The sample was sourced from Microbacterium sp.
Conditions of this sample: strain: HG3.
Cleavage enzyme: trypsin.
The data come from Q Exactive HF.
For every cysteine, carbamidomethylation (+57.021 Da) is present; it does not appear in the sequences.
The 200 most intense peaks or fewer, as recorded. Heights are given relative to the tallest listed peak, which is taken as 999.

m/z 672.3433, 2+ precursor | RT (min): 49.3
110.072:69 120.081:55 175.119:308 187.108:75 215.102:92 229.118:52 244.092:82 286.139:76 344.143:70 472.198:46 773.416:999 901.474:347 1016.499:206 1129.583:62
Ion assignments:
y1 +R	175.119
y7	773.416
y9 +GA	901.474
y10 +D	1016.499
y11 +L	1129.583
b2 +VD	215.102
a2	187.108
int DL	229.118
int DGA	244.092
int LDG	286.139
int DLD	344.143
Top candidate: VDLDGAPLTTADR
Assignment confidence: 90%
PTMs: none; Mass error: -0.6 ppm; Share of listed intensity explained: 93%; Backbone bonds with an ion: 5 of 12; Order not fixed by the main ion series: V1-D2, G5-A6, P7-D12